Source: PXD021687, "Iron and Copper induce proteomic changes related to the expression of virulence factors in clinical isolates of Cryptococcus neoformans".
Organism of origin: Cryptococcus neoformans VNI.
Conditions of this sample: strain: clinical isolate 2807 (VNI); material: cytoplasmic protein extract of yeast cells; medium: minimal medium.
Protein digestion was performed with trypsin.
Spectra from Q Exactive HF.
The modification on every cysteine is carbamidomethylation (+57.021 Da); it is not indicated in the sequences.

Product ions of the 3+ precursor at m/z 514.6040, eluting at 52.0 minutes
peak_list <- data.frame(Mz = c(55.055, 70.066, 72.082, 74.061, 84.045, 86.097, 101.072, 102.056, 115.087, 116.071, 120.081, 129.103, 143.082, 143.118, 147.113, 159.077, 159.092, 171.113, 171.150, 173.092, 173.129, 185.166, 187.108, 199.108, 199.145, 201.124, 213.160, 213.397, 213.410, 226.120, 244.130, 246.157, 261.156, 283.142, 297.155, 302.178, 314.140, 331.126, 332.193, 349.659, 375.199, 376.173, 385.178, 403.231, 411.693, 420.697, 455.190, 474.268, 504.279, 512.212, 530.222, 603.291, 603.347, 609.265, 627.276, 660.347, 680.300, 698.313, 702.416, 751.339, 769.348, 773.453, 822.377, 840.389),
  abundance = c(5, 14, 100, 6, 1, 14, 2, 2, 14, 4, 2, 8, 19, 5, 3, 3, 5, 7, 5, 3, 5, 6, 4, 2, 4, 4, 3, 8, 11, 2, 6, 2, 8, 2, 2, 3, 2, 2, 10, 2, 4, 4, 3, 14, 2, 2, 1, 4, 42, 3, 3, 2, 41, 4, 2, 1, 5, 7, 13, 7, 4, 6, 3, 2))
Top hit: AATGGDGPAAAVVTAANK
Estimated probability: 99%
PTMs: none
Molecular formula: C64H108N20O24
Precursor mass error: +3.7 ppm
Bond coverage: 13 of 17
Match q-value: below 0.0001
Source protein: alcohol dehydrogenase (CNAG_07745, J9VTL4)
Protein's organism: Cryptococcus neoformans
Residues the ladder does not order: G4-G7
Peaks accounted for: 147.113 = y1 +K | 74.061 = y1++ | 261.156 = y2 +N | 332.193 = y3 +A | 403.231 = y4 +A | 504.279 = y5 +T | 603.347 = y6 +V | 302.178 = y6++ | 702.416 = y7 +V | 773.453 = y8 +A | 143.082 = b2 +AA | 244.130 = b3 +T | 530.222 = b7 | 627.276 = b8 +P | 698.313 = b9 +A | 769.348 = b10 +A | 840.389 = b11 +A | 129.103 = y1-H2O | 226.120 = b3-H2O | 283.142 = b4-H2O | 455.190 = b6-H2O | 512.212 = b7-H2O | 609.265 = b8-H2O | 680.300 = b9-H2O | 751.339 = b10-H2O | 822.377 = b11-H2O | 115.087 = a2 | 143.118 = int(AV-CO) | 159.077 = int(TG) | 171.113 = int(AV) | 171.150 = int(VV-CO) | 173.092 = int(AT) | 173.129 = int(VT-CO) | 199.145 = int(VV) | 201.124 = int(VT) | 297.155 = int(GPAA) | 331.126 = int(TGGD) | 70.066 = Imm-P | 72.082 = Imm-V